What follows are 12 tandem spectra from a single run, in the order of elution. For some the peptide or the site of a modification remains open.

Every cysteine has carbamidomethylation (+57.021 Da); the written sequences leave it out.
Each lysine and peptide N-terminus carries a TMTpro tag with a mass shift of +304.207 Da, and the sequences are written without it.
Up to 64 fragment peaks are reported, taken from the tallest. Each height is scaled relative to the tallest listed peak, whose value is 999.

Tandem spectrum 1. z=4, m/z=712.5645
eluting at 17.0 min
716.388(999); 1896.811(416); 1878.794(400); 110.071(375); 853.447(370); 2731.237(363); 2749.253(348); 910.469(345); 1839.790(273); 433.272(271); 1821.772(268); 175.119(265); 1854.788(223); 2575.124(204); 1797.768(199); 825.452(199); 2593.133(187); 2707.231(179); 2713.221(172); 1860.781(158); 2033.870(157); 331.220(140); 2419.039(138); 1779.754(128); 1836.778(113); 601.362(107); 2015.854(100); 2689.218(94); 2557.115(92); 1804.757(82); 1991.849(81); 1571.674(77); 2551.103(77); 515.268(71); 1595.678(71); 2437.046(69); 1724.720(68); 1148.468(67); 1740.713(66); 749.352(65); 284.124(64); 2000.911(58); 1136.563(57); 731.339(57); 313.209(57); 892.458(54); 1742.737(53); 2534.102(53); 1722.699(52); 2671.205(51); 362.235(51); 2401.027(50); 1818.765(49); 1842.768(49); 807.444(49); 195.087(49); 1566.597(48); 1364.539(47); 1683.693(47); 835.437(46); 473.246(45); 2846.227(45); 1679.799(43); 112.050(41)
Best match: GAPADHGPEGSGGERHSDTDS[+79.9663]DRR (toss-up); GAPADHGPEGSGGERHS[+79.9663]DTDSDRR (long shot)
Positional isomers that this scan does not fully resolve.
Peaks accounted for (best match):
imm. H: 110.071
y1: 175.119
int HG: 195.087
int PAD: 284.124
y2-H2O: 313.209
y2: 331.220
b1: 362.235
b2: 433.272
y4-H3PO4: 515.268
b4: 601.362
b5: 716.388
y6-H3PO4: 731.339
a6: 825.452
b6-H2O: 835.437
b6: 853.447
b7-H2O: 892.458
b7: 910.469
b9: 1136.563
b15: 1679.799
y16-H3PO4: 1742.737
y17-H3PO4: 1839.790
y18-H3PO4: 1896.811
b18-H2O: 2000.911
y19-H3PO4: 2033.870
b22-H3PO4: 2419.039
b23-H3PO4: 2575.124

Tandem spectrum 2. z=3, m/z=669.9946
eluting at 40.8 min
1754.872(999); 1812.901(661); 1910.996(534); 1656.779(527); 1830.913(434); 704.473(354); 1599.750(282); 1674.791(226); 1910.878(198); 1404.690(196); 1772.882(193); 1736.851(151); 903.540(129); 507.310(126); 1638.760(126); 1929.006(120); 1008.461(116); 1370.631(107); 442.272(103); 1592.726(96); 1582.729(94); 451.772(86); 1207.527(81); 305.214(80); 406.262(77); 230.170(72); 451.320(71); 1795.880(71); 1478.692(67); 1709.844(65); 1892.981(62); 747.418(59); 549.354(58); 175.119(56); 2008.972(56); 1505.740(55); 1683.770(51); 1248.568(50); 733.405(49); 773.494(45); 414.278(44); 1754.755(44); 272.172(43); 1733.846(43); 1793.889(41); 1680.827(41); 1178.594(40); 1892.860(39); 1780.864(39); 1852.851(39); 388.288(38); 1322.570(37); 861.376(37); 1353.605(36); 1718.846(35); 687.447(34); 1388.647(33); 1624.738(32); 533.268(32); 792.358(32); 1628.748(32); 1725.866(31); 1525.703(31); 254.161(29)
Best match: TTPECDES[+79.9663]PRK (very likely)
Chemical formula: C68[13C]14H137N18[15N]4O31PS
Calculated monoisotopic mass: 2006.9630 Da
Error: -0.5 ppm
Cleavages seen: 6 of 10
Peaks accounted for:
cleaved tag: 305.214
b1: 406.262
y1: 451.320
y5-H3PO4^2+: 451.772
b2: 507.310
y3-NH3: 687.447
y3: 704.473
b4: 733.405
y4-H3PO4: 773.494
b6: 1008.461

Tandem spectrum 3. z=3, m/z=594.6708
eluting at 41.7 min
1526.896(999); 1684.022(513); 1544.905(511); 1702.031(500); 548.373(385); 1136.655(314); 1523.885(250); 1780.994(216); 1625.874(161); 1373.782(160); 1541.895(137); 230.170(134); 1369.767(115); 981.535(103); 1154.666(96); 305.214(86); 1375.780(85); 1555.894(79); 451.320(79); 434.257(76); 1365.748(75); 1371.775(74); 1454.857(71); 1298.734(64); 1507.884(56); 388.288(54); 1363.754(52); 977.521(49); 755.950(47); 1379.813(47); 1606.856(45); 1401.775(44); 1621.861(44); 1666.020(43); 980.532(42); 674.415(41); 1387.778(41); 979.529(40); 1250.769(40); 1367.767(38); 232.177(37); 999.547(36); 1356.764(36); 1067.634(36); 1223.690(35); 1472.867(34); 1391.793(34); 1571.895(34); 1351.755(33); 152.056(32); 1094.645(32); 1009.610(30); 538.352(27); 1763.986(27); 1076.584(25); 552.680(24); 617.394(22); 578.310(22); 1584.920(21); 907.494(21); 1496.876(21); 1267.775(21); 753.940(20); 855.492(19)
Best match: EGSKGS[+79.9663]PK (near certain)
Chemical formula: C56[13C]21H132N13[15N]6O25P
Calculated monoisotopic mass: 1780.9906 Da
Error: -0.0 ppm
Cleavages seen: 5 of 7
Peaks accounted for:
cleaved tag: 305.214
b1: 434.257
y1: 451.320
y2: 548.373
b3: 578.310
y3-H3PO4: 617.394
y4-H3PO4: 674.415
b5: 1067.634
b6-H3PO4: 1136.655
y7-H3PO4: 1250.769

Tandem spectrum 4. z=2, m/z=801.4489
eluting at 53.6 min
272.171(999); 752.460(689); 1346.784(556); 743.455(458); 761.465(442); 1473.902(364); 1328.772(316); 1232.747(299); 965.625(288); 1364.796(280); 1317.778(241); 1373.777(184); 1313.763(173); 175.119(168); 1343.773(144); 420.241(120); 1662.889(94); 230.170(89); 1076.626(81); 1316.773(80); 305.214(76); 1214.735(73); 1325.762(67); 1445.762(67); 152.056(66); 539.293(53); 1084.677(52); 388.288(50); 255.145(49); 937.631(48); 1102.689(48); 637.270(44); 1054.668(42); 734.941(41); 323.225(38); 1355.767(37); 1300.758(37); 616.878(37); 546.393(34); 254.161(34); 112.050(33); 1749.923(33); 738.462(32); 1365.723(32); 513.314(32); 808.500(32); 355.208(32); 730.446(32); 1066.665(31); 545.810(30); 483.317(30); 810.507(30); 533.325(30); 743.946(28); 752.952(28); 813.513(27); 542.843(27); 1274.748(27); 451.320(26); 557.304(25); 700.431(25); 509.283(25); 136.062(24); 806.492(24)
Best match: DLKPST[+79.9663]PR (near certain)
Chemical formula: C55[13C]14H119N14[15N]4O22P
Calculated monoisotopic mass: 1600.8835 Da
Error: -0.2 ppm
Cleavages seen: 5 of 7
Peaks accounted for:
y1: 175.119
y2-H2O: 254.161
y2-NH3: 255.145
y2: 272.171
cleaved tag: 305.214
y3-H3PO4: 355.208
b1: 420.241
b2: 533.325
y5-H3PO4: 539.293
y7-H3PO4^2+: 542.843
b6-H3PO4^2+: 616.878
y5: 637.270
parent-H3PO4^2+: 752.460
a3: 937.631
b3: 965.625
y7-H3PO4: 1084.677
b6-H3PO4: 1232.747

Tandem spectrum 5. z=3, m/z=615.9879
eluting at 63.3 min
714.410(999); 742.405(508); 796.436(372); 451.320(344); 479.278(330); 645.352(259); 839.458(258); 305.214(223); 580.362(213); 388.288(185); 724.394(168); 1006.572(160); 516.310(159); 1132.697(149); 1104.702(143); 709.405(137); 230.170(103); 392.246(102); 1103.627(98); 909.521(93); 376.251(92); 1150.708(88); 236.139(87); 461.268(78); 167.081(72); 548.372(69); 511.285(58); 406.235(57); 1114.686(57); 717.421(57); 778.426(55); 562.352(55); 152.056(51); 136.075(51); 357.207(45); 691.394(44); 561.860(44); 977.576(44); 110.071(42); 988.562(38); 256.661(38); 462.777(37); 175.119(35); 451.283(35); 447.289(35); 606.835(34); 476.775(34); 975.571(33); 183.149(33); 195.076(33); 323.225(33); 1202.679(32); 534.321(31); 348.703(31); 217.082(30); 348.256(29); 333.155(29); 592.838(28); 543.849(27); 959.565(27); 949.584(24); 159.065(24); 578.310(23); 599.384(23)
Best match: SSPS[+79.9663]PPLSEEK (near certain)
Chemical formula: C65[13C]14H131N14[15N]4O29P
Calculated monoisotopic mass: 1844.9418 Da
Error: +0.0 ppm
Cleavages seen: 9 of 10
Peaks accounted for:
int SE: 217.082
cleaved tag: 305.214
b1: 392.246
a2: 451.283
y1: 451.320
b2-H2O: 461.268
b2: 479.278
y2-H2O: 562.352
y2: 580.362
b4-H3PO4: 645.352
y3-H2O: 691.394
y3: 709.405
b5-H3PO4: 742.405
y4-H2O: 778.426
y4: 796.436
b6-H3PO4: 839.458
y5: 909.521
y6-H2O: 988.562
y6: 1006.572
y7: 1103.627

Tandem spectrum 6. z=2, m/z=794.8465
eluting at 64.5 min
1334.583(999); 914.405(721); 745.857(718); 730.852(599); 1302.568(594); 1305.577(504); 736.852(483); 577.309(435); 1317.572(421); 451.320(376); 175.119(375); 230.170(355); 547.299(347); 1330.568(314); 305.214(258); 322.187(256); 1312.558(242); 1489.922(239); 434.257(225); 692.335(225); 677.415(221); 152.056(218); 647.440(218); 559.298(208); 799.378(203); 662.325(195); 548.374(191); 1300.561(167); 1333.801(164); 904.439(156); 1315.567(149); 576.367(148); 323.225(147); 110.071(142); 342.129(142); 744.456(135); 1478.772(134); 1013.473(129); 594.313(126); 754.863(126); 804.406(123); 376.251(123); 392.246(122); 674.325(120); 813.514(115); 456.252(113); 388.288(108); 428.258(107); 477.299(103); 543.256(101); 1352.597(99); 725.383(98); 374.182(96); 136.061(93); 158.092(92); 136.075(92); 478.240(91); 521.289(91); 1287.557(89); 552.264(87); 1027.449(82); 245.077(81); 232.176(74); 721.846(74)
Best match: ESYDDVSS[+79.9663]FR (likely); ESYDDVS[+79.9663]SFR (long shot)
Positional isomers that this scan does not fully resolve.
Peaks accounted for (best match):
imm. Y: 136.075
y1-NH3: 158.092
y1: 175.119
cleaved tag: 305.214
y2: 322.187
b1: 434.257
y4-H3PO4: 478.240
b2: 521.289
y5-H3PO4: 577.309
y6-H3PO4: 692.335
parent-H3PO4^2+: 745.857
b4: 799.378
b5: 914.405
b6: 1013.473

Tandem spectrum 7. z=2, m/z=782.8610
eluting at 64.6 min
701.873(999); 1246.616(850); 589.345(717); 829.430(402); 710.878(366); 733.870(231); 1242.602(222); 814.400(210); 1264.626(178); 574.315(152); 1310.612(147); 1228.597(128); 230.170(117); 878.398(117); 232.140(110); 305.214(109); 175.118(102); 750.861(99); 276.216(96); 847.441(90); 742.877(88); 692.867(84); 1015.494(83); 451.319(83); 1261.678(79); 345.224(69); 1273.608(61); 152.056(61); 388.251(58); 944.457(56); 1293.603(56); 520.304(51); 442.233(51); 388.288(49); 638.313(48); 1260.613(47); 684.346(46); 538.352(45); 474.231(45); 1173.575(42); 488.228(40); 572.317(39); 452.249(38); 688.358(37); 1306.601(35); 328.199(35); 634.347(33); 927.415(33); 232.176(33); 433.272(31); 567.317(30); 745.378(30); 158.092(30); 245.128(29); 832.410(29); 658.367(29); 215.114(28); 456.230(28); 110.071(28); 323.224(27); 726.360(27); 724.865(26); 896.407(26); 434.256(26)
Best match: M[+15.9949]ADGGGS[+79.9663]PFLGR (near certain)
Chemical formula: C57[13C]7H103N16[15N]2O23PS
Calculated monoisotopic mass: 1563.7077 Da
Error: -0.2 ppm
Cleavages seen: 6 of 11
Peaks accounted for:
y1-NH3: 158.092
y1: 175.118
y2-NH3: 215.114
y2: 232.140
cleaved tag: 305.214
y3-NH3: 328.199
y3: 345.224
b1: 452.249
y5-NH3: 572.317
b3-CH4SO: 574.315
y5: 589.345
b3: 638.313
y6-H3PO4: 658.367
b5-CH4SO: 688.358
parent-H3PO4^2+: 733.870
b6-CH4SO: 745.378
parent-CH4SO^2+: 750.861
y9-H3PO4: 829.430
b7-H3PO4: 878.398
y9: 927.415
y10-H3PO4: 944.457
y11-H3PO4: 1015.494

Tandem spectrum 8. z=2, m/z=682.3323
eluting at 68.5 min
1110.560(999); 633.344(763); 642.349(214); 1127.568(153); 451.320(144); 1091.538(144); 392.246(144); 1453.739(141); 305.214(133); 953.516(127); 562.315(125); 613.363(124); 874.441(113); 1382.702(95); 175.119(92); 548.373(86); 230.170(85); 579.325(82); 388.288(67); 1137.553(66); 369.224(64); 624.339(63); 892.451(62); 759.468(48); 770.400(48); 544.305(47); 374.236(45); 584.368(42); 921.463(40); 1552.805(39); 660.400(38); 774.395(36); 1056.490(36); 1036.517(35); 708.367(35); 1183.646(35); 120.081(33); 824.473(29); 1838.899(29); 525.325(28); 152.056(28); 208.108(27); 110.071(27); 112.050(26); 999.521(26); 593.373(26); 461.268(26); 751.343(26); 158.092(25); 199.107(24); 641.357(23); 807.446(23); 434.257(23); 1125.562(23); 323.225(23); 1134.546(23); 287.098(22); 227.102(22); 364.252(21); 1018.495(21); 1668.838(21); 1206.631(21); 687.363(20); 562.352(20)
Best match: S[+79.9663]PSESFIGR (very likely); SPS[+79.9663]ESFIGR (long shot)
Positional isomers that this scan does not fully resolve.
Chemical formula: C50[13C]7H92N13[15N]2O21P
Calculated monoisotopic mass: 1362.6505 Da
Error: -0.4 ppm
Cleavages seen: 4 of 8
Peaks accounted for (best match):
imm. F: 120.081
y1-NH3: 158.092
y1: 175.119
cleaved tag: 305.214
y5: 579.325
parent-H3PO4^2+: 633.344
b4-H3PO4: 687.363
y6: 708.367
b5-H3PO4: 774.395
y8-H2O: 874.441
y8: 892.451
b6-H3PO4: 921.463

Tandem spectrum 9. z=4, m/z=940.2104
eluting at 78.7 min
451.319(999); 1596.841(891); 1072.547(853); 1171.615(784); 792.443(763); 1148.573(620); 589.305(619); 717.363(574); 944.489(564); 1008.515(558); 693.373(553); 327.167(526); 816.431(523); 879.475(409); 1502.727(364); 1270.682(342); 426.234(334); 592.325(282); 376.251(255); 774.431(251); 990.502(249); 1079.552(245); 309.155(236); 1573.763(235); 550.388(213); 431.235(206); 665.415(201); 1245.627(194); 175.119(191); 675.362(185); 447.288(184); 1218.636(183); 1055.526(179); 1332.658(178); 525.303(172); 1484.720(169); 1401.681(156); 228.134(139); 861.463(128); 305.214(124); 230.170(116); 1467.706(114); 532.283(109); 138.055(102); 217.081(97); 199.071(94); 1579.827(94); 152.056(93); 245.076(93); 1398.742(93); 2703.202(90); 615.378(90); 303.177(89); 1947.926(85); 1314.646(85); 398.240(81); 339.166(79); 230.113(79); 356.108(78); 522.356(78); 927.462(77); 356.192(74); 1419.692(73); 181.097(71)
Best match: ASETVSEAS[+79.9663]PSSTASQTGVPTQVVQQVQGTQQR (very likely)
Chemical formula: C145[13C]7H255N44[15N]2O62P
Calculated monoisotopic mass: 3756.8128 Da
Error: -0.1 ppm
Cleavages seen: 20 of 32
Peaks accounted for:
y1: 175.119
int SE-H2O: 199.071
int SE: 217.081
int QV: 228.134
int QT: 230.113
y2: 303.177
cleaved tag: 305.214
int PTQ-H2O: 309.155
int PTQ: 327.167
int VQQ: 356.192
b1: 376.251
int VPTQ: 426.234
y3: 431.235
int PTQVV: 525.303
y4: 532.283
y5: 589.305
b3: 592.325
b4-H2O: 675.362
b4: 693.373
y6: 717.363
b5-H2O: 774.431
b5: 792.443
y7: 816.431
b6-H2O: 861.463
b6: 879.475
y8-NH3: 927.462
y8: 944.489
b7-H2O: 990.502
b7: 1008.515
y9-NH3: 1055.526
y9: 1072.547
b8: 1079.552
b9-H3PO4: 1148.573
y10: 1171.615
b10-H3PO4: 1245.627
y11: 1270.682
b11-H3PO4: 1332.658
y12: 1398.742
b12-H3PO4: 1419.692
y14-NH3: 1579.827
y14: 1596.841

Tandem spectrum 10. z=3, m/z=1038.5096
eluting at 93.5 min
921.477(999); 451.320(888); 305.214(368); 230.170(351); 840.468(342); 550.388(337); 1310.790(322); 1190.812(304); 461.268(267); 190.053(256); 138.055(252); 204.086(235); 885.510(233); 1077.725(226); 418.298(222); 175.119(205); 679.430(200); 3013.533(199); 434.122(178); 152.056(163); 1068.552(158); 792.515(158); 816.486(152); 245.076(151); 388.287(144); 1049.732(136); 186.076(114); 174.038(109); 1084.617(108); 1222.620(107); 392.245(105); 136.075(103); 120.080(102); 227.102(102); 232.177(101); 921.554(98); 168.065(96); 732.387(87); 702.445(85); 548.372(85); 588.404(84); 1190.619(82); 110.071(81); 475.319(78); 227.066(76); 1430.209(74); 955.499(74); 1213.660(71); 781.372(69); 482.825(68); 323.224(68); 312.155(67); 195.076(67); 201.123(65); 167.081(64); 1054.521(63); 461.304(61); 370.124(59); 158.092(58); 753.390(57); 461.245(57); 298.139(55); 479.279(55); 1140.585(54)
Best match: SSPKSS[+79.9663]DS[+79.9663]DLQEYELEVK (long shot); SSPKS[+79.9663]S[+79.9663]DSDLQEYELEVK (long shot); SSPKS[+79.9663]SDS[+79.9663]DLQEYELEVK (long shot); SS[+79.9663]PKSS[+79.9663]DSDLQEYELEVK (long shot)
Positional isomers that this scan does not fully resolve.
Peaks accounted for (best match):
imm. Y: 136.075
cleaved tag: 305.214
b1: 392.245
y1: 451.320
b2-H2O: 461.268
b2: 479.279
y2: 550.388
y3: 679.430
b9-H3PO4^2+: 781.372
y4: 792.515
y5: 921.554
y6: 1084.617
y7: 1213.660

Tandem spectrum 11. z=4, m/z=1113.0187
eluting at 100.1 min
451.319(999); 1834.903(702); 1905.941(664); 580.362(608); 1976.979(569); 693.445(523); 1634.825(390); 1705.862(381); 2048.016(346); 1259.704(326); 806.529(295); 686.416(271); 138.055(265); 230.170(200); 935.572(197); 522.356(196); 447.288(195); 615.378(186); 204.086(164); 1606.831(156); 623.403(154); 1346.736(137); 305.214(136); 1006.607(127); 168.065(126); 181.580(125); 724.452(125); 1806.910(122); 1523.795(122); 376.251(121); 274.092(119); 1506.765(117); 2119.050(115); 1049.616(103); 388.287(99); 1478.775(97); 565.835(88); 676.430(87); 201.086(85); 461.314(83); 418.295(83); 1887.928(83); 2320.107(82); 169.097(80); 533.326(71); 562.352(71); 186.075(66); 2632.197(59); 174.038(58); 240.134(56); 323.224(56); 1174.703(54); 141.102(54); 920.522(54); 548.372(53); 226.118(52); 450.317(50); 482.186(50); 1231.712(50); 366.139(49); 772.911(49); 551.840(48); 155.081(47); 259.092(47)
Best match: RPQFSPIESCQAEAAAAS[+79.9663]NGTGDEEDDGPAAELLEK (toss-up); RPQFSPIESCQAEAAAASNGT[+79.9663]GDEEDDGPAAELLEK (toss-up)
Positional isomers that this scan does not fully resolve.
Peaks accounted for (best match):
int PA-CO: 141.102
int GP: 155.081
int PA: 169.097
int AE: 201.086
int PQ: 226.118
int PAA: 240.134
int EE: 259.092
cleaved tag: 305.214
y1: 451.319
b1: 461.314
y2-H2O: 562.352
b7^2+: 565.835
y2: 580.362
y3: 693.445
y4: 806.529
b5: 920.522
y5: 935.572
y6: 1006.607
y8: 1174.703
y9: 1231.712
b8: 1259.704
b9: 1346.736
a10: 1478.775
b10: 1506.765
a11: 1606.831
b11: 1634.825
b12: 1705.862
a13: 1806.910
b13: 1834.903
b14-H2O: 1887.928
b14: 1905.941
b15: 1976.979
b16: 2048.016
b17: 2119.050

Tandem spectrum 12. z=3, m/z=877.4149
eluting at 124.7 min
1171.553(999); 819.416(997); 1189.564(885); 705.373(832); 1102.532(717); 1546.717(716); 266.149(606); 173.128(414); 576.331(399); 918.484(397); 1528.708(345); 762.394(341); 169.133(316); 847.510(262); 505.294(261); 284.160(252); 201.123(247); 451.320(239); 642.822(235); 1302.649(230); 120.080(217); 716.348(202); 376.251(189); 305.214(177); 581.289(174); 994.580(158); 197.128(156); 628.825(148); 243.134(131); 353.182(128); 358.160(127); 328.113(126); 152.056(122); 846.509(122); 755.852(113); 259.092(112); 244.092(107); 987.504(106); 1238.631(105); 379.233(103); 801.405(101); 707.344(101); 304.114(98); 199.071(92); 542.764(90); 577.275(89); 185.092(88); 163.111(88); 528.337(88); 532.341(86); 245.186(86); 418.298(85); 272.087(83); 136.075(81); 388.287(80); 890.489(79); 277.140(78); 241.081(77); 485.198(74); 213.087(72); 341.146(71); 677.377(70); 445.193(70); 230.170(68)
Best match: AEAEGGVS[+79.9663]DSLEDIEESPVSII (likely); AEAEGGVSDS[+79.9663]LEDIEESPVSII (long shot)
Positional isomers that this scan does not fully resolve.
Peaks accounted for (best match):
int PV-CO: 169.133
int SL-CO: 173.128
int SP: 185.092
int PV: 197.128
int SL: 201.123
int EE-H2O: 241.081
int LE: 243.134
int EGG: 244.092
y2: 245.186
int EE: 259.092
int SPV-H2O: 266.149
int SPV: 284.160
cleaved tag: 305.214
int LED: 358.160
b1: 376.251
int DSLE: 445.193
b2: 505.294
y5: 528.337
b3: 576.331
a4: 677.377
b4: 705.373
b5: 762.394
b6-H2O: 801.405
b6: 819.416
a7: 890.489
b7: 918.484
b8-H3PO4: 987.504
b9-H3PO4: 1102.532
b10-H3PO4: 1189.564
b11-H3PO4: 1302.649
b13-H3PO4: 1546.717

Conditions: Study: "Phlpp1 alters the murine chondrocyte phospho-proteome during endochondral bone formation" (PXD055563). Origin (species): Mus musculus. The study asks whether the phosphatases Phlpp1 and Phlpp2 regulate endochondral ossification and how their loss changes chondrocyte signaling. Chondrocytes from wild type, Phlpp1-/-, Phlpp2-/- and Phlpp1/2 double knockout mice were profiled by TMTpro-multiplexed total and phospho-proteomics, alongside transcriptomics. Experimental condition: material: chondrocytes; extract: phosphopeptide enriched (Fe-NTA); fraction: 02. Digestion was done with trypsin. Data acquired on Orbitrap Fusion Lumos.